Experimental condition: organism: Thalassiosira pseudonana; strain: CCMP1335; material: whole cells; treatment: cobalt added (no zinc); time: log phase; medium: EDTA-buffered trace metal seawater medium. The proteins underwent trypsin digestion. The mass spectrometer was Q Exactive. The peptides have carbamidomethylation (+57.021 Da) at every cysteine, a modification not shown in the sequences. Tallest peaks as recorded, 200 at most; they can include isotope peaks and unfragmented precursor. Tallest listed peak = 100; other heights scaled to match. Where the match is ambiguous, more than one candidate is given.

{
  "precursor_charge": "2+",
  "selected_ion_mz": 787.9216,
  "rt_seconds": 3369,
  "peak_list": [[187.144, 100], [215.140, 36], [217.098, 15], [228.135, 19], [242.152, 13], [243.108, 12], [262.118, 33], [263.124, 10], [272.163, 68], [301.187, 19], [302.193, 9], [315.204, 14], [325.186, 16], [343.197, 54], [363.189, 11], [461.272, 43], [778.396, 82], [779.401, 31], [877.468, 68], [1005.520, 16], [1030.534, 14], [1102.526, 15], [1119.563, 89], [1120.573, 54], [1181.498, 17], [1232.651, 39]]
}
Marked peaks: 187.14 a2; 215.14 b2; 228.14 int(IN); 242.15 int(LGA); 243.11 int(NQ); 272.16 b3; 315.20 a4; 325.19 b4-H2O; 343.20 b4; 461.27 y4; 778.40 y7; 779.40 y7 isotope; 877.47 y8; 1005.52 y9; 1102.53 y10-NH3; 1119.56 y10; 1120.57 y10 isotope; 1232.65 y11
Peptide matches:
* TLGAINQVSTESQVK (firm)
Formula: C66H115N19O25
Theoretical neutral mass: 1573.8312 Da
Bond coverage: 8 of 14
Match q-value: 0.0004
Stretches of unproven order: T1-L2, S9-E11, S12-K15